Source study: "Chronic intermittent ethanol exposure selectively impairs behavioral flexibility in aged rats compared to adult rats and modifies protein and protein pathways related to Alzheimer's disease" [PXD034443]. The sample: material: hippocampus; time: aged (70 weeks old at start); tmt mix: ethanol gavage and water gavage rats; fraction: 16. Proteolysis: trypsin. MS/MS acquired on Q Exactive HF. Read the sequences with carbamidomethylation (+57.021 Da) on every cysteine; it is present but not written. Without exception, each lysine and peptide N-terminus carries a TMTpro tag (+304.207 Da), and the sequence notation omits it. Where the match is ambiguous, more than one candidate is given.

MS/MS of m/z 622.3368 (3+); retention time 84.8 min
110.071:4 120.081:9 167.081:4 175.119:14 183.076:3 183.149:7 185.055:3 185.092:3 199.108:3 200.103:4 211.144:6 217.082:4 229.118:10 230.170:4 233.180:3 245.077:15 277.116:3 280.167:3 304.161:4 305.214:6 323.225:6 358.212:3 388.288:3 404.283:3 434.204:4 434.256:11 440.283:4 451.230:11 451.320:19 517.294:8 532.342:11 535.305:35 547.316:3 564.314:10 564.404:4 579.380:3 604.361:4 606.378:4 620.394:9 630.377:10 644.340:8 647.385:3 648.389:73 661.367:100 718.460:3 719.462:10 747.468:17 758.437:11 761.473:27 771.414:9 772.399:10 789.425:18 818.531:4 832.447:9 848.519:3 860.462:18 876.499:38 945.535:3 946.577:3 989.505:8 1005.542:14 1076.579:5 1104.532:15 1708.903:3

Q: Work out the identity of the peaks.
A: 175.119 is y1 +R, 304.161 is y2 +E, 451.230 is y3 +F, 564.314 is y4 +L, 661.367 is y5 +P, 789.425 is y6 +Q, 860.462 is y7 +A, 989.505 is y8 +E, 1104.532 is y9 +D, 434.256 is b1 +E, 535.305 is b2 +T, 648.389 is b3 +L, 761.473 is b4 +L, 876.499 is b5 +D, 1005.542 is b6 +E, 1076.579 is b7 +A, 434.204 is y3-17, 644.340 is y5-17, 771.414 is y6-18, 772.399 is y6-17, 517.294 is b2-18, 630.377 is b3-18, 620.394 is a3, 183.149 is internal PL-28, 200.103 is internal AQ, 211.144 is internal PL, 217.082 is internal DE-28, 229.118 is internal LD, 245.077 is internal DE, 277.116 is internal FE, 358.212 is internal PLF, 120.081 is Imm-F, 305.214 is cleaved tag

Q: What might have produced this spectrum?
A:
* ETLLDEAQPLFER	secure

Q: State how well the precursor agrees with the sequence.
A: Theoretical m/z = 622.3374, thus error = -0.9 ppm.